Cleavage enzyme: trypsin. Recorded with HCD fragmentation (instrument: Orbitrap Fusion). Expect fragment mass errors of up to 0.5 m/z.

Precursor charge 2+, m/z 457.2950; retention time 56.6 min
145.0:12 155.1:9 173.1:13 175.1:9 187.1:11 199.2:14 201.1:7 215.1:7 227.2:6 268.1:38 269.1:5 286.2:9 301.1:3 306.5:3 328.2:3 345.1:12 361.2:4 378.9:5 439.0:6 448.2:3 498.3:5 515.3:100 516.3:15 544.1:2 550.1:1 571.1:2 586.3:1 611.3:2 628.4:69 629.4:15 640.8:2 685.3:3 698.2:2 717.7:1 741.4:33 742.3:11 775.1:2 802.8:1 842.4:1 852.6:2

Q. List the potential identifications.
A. ATIGALVLR (99%)

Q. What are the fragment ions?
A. 175.1 = y(1) +R, 628.4 = y(6), 741.4 = y(7) +I, 173.1 = b(2) +AT, 286.2 = b(3) +I, 155.1 = b(2)-H2O, 268.1 = b(3)-H2O, 145.0 = a(2), 448.2 = parent-H2O(2+), 629.4 = y(6) isotope, 742.3 = y(7) isotope

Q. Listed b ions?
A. b2 and b3.

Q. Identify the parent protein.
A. H-2 class II histocompatibility antigen, E-D alpha chain (H2-Ea, P01904), residues 2 to 10 (shared; other genes: 1).